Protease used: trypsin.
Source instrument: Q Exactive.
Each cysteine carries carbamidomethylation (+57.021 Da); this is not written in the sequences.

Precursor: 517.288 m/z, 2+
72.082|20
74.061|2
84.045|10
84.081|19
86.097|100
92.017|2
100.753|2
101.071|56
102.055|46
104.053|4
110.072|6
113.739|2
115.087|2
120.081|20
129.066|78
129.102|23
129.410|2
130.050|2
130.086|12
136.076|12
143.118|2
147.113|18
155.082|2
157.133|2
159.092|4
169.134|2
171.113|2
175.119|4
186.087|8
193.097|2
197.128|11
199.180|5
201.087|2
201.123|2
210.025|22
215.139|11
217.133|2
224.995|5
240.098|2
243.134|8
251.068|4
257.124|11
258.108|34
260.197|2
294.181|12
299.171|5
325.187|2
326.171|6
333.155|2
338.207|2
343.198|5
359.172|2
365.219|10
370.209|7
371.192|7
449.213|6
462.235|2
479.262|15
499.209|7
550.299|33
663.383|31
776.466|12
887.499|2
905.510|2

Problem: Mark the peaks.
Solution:
| m/z | ion |
|---|---|
| 147.11 | y1 |
| 294.18 | y2 |
| 365.22 | y3 |
| 479.26 | y4 |
| 550.30 | y5 |
| 663.38 | y6 |
| 776.47 | y7 |
| 905.51 | y8 |
| 129.07 | b2 |
| 258.11 | b3 |
| 371.19 | b4 |
| 129.10 | y1-H2O |
| 130.09 | y1-NH3 |
| 462.24 | y4-NH3 |
| 887.50 | y8-H2O |
| 240.10 | b3-H2O |
| 101.07 | a2 |
| 343.20 | a4 |
| 186.09 | internal AN |
| 201.09 | internal AE |
| 215.14 | internal EL-CO |
| 243.13 | internal EL |
| 257.12 | internal ANA |
| 299.17 | internal LAN |
| 333.16 | internal NAF |
| 370.21 | internal LANA |
| 84.05 | imm. E-H2O |
| 84.08 | imm. K-NH3 |
| 86.10 | imm. L/I |
| 102.06 | imm. E |
| 120.08 | imm. F |

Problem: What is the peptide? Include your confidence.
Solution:
1) GAELLANAFK 0.99

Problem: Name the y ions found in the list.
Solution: y1, y2, y3, y4, y5, y6, y7 and y8.

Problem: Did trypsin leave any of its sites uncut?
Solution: Missed cleavages: none.

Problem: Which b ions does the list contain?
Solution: b2, b3 and b4.

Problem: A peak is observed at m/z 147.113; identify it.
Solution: m/z 147.113 is assigned as y1, that is, the last residue (K), charge 1+.